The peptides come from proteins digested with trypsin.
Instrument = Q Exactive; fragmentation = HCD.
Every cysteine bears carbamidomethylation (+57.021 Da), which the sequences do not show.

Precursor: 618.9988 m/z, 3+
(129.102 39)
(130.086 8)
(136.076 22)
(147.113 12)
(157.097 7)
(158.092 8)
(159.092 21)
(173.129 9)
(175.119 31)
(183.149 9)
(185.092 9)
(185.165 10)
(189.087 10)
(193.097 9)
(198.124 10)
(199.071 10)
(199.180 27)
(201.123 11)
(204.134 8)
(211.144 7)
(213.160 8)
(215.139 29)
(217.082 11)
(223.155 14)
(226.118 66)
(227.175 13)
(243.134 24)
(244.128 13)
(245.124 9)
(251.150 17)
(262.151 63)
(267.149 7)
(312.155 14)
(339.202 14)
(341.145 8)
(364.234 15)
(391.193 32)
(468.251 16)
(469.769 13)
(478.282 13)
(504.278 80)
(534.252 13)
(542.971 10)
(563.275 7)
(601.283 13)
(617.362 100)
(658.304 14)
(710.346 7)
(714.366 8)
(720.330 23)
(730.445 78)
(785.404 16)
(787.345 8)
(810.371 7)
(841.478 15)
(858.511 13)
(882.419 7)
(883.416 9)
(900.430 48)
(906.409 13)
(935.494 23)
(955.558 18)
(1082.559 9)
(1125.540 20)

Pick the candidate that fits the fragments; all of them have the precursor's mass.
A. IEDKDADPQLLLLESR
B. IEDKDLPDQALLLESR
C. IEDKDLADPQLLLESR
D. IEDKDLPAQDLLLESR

Answer: C
Looking at matched b and y ions, we get 11 for A, 11 for B, 16 for C and 11 for D.

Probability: 0.99
Marked peaks: y5 = 617.362, y4 = 504.278, y6 = 730.445, PQ internal = 226.118, y2 = 262.151, b8 = 900.430, y3 = 391.193, y1 = 175.119, a2 = 215.139, LL-CO internal = 199.180, b2 = 243.134, b10 = 1125.540, y8 = 955.558, b7 = 785.404, y7-NH3 = 841.478, PQL internal = 339.202, y8++ = 478.282, b5 = 601.283, y4-NH3++ = 244.128, LL internal = 227.175, y8-NH3++ = 469.769, y7 = 858.511, ES internal = 217.082, ES-H2O internal = 199.071, PQ-CO internal = 198.124, ES-CO internal = 189.087, y2-NH3 = 245.124, y1-NH3 = 158.092, b6 = 714.366, DPQ internal = 341.145, b8-H2O = 882.419, b10++ = 563.275